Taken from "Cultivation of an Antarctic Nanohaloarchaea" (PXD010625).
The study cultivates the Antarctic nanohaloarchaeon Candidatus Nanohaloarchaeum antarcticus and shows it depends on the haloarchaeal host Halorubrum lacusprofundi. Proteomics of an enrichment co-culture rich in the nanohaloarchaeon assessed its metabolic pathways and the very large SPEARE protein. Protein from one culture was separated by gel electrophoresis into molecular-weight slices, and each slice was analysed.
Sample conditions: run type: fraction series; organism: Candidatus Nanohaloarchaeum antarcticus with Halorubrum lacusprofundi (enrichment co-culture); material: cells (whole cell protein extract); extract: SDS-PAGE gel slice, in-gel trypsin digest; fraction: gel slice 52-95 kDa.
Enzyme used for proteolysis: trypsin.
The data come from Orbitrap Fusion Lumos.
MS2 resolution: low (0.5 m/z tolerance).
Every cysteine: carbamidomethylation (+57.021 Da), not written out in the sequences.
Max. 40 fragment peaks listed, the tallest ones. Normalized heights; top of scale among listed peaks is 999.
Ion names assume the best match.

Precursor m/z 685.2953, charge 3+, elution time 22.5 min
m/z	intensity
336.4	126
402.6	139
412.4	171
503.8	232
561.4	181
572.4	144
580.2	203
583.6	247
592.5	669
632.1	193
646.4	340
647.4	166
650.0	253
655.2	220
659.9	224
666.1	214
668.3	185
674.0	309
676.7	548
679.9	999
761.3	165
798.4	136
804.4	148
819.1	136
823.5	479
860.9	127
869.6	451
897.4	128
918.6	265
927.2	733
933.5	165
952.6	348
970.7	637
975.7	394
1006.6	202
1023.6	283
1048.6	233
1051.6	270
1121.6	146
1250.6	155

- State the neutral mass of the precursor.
  2052.864 Da [(m/z − 1.00728) × 3].

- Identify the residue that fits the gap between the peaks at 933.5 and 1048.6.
  Subtraction gives 115.1, which matches the residue mass of aspartate (D) (115.0).

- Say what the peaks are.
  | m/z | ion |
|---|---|
| 804.4 | y6 |
| 402.6 | y6²⁺ |
| 1006.6 | y8 |
| 503.8 | y8²⁺ |
| 1121.6 | y9 |
| 761.3 | y12²⁺ |
| 819.1 | y13²⁺ |
| 869.6 | y14²⁺ |
| 580.2 | y14³⁺ |
| 927.2 | y15²⁺ |
| 970.7 | y16²⁺ |
| 933.5 | b8 |
| 1048.6 | b9 |
| 1250.6 | b11 |
| 561.4 | y4 or y9²⁺ |

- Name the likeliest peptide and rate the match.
  #1 NSDTDRIMDSDDQEKER (prob. 0.99)

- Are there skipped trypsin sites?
  missed=2; after R6 and K15.